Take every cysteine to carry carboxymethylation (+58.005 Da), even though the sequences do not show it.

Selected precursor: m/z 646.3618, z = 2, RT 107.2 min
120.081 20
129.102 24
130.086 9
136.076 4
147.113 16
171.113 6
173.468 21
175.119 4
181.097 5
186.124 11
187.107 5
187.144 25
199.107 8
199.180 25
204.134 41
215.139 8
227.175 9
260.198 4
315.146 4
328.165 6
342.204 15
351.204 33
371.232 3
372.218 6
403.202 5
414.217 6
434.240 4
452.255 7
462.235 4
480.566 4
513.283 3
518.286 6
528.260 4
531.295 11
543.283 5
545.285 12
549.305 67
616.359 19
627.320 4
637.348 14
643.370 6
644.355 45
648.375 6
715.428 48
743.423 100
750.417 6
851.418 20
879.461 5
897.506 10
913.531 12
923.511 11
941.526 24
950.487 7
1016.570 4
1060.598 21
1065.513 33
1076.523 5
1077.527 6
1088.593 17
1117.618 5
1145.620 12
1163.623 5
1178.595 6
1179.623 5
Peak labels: {"147.11": "y1 +K", "204.13": "y2 +G", "351.20": "y3 +F", "452.26": "y4 +T", "549.31": "y5 +P", "648.38": "y6 +V", "545.29": "b4", "644.36": "b5 +V", "743.42": "b6 +V", "372.22": "b6²⁺", "941.53": "b8 +PT", "1088.59": "b9 +F", "1145.62": "b10 +G", "129.10": "y1-H2O", "130.09": "y1-NH3", "186.12": "y2-H2O", "187.11": "y2-NH3", "434.24": "y4-H2O", "531.30": "y5-H2O", "315.15": "b2-NH3", "414.22": "b3-NH3", "528.26": "b4-NH3", "923.51": "b8-H2O", "616.36": "a5", "715.43": "a6", "913.53": "a8", "1060.60": "a9", "1117.62": "a10", "171.11": "int PT-CO", "181.10": "int PT-H2O", "199.11": "int PT", "403.20": "int PTFG", "120.08": "immonium F"}
Suggested sequence: [+27.9949]-RFVNVVPTFGK - likely, 80%
Measured neutral mass: 1290.709 Da

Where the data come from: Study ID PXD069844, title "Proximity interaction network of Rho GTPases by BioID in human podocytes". This sample is of Homo sapiens origin. Experimental condition: material: immortalized podocytes, streptavidin pulldown. The proteins had been digested by trypsin. MS instrument: Orbitrap Fusion.